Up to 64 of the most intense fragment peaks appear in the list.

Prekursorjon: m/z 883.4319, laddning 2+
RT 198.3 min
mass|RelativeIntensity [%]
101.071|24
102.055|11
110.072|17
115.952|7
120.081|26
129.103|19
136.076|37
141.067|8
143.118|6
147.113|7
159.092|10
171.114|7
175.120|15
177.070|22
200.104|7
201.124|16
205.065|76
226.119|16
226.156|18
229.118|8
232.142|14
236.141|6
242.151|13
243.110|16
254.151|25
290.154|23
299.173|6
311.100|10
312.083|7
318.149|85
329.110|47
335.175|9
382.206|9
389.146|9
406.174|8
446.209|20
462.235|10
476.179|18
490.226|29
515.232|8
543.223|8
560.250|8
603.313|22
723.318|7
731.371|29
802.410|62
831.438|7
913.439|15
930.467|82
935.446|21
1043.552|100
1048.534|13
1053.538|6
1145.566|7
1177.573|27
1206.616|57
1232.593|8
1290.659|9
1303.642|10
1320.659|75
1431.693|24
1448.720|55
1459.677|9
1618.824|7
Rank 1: M[+15.9949]GLQNYLQAQIREEG
Match confidence: 99%
Molecular formula: C74H120N22O26S; Monoisotopic mass: 1764.8465 Da; Precursor error: +1.6 ppm; Intensity explained: 71%; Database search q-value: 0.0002; Precursor neutral mass: 1764.849 Da; Order not fixed by the main ion series: R12-G15
Identified fragments: 1043.552 y9; 318.149 b3; 930.467 y8; 205.065 b2; 1320.659 y11; 802.410 y7; 1206.616 y10; 1448.720 y12; 136.076 imm(Y); 490.226 y4; 731.371 y6; 254.151 b3-CH4SO; 101.071 imm(Q); 1431.693 y12-NH3; 290.154 a3; 177.070 a2; 603.313 y5; 446.209 b4; 243.110 QN internal; 913.439 y8-NH3; 242.151 LQ internal; 102.055 imm(E); 1303.642 y11-NH3; 406.174 QNY internal; 141.067 b2-CH4SO; 543.223 b5-NH3; 560.250 b5; 723.318 b6; 1618.824 y14; 200.104 QA internal; 171.114 GL internal; 299.173 GLQ internal; 143.118 GL-CO internal

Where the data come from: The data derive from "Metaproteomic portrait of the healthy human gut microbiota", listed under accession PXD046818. Sample conditions: organism: human gut metagenome; material: feces; clinical group: healthy. enzyme=trypsin. The mass spectrometer used was orbitrap, with HCD as the fragmentation method.